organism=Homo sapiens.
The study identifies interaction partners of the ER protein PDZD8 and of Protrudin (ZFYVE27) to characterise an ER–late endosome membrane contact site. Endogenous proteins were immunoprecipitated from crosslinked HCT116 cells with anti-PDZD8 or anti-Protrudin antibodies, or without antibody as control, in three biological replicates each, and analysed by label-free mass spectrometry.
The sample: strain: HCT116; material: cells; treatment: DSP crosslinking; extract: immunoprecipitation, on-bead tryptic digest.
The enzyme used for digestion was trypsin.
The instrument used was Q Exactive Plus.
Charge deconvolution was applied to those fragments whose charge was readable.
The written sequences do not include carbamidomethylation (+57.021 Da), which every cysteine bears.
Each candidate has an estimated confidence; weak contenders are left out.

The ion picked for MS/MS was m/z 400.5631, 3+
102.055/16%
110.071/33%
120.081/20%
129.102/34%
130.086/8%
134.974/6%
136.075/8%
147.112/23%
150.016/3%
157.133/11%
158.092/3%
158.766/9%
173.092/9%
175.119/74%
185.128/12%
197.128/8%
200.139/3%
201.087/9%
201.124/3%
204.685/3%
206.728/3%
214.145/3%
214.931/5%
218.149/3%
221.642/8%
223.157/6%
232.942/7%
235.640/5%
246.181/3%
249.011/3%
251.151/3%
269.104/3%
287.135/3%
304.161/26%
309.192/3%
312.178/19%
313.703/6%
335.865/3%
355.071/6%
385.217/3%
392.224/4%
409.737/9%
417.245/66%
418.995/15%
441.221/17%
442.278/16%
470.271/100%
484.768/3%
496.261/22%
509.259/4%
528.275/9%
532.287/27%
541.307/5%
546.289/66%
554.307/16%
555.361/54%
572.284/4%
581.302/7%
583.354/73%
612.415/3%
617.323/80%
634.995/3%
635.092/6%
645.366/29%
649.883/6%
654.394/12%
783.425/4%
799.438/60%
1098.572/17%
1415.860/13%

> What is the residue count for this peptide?
10 residues in total.

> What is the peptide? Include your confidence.
#1 LREAIAELER | 99%

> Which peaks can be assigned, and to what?
175.119 y1; 304.161 y2; 417.245 y3; 546.289 y4; 617.323 y5; 470.271 b4; 235.640 b4²⁺; 583.354 b5; 654.394 b6; 392.224 b7²⁺; 158.092 y1-NH3; 287.135 y2-NH3; 528.275 y4-H2O; 442.278 a4; 555.361 a5; 157.133 internal AI-CO; 173.092 internal EA-CO; 185.128 internal AI; 201.087 internal EA; 102.055 immonium E